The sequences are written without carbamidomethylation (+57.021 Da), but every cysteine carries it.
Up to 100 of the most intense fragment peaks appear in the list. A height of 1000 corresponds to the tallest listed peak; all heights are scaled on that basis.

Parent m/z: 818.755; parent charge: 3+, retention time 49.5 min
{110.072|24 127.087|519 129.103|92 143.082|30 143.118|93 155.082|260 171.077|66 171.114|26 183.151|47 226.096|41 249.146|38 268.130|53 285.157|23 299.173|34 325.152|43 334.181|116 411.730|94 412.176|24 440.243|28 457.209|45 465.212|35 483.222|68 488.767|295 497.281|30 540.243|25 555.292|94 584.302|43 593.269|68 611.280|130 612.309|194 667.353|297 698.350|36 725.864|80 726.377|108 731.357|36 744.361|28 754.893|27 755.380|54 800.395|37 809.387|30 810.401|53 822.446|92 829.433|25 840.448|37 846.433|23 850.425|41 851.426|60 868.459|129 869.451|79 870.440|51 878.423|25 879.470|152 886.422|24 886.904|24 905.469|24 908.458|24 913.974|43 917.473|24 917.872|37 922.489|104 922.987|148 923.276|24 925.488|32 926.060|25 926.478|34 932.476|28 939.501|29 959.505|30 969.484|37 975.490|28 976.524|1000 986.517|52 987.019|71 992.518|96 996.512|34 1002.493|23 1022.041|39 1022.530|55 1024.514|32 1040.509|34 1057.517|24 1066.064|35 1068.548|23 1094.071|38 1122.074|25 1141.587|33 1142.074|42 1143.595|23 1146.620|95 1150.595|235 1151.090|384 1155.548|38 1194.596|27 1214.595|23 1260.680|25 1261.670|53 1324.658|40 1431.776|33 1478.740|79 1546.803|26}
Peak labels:
ion	m/z
y5+	555.292
y6+ +G	612.309
y8+ +PI	822.446
y8++	411.730
y9+ +G	879.470
y9++	440.243
y10+ +P	976.524
y10++	488.767
y12+ +GL	1146.620
y13+ +N	1260.680
y19++	922.489
y21++ +GA	986.517
y22++ +A	1022.041
y24++ +GS	1094.071
y25++ +P[+15.9949]	1150.595
b2+ +GP	155.082
b3+ +P[+15.9949]	268.130
b4+ +G	325.152
b6+ +SA	483.222
b7+ +G	540.243
b8+ +A	611.280
b14+	1194.596
b17+ +NGL	1478.740
y10-NH3+	959.505
y19-NH3++	913.974
y25-H2O++	1141.587
y25-NH3++	1142.074
b6-H2O+	465.212
b8-H2O+	593.269
b17-NH3++	731.357
a2+	127.087
int. P[+15.9949]G-CO	143.082
int. GL-CO	143.118
int. P[+15.9949]G	171.077
int. GL	171.114
int. GLN	285.157
int. P[+15.9949]GK	299.173
int. P[+15.9949]GSAGA	457.209
int. P[+15.9949]GKDGL	584.302
y19++ 13C	922.987
y21++ 13C	987.019
y25++ 13C	1151.090
First choice: GPP[+15.9949]GSAGAP[+15.9949]GKDGLNGLPGPIGP[+15.9949]P[+15.9949]GPR
Est. probability: 35%
Other contenders: GPP[+15.9949]GSAGAP[+15.9949]GKDGLNGLPGPIGPP[+15.9949]GP[+15.9949]R (confidence 35%)
Precursor neutral mass: 2453.243 Da

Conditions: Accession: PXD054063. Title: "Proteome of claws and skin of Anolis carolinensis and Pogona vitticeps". Species in the dataset: Anolis carolinensis and Pogona vitticeps. The sample: material: back skin. Proteins were cut into peptides with trypsin. Instrument used: Orbitrap Exploris 480. Fragmentation used: HCD.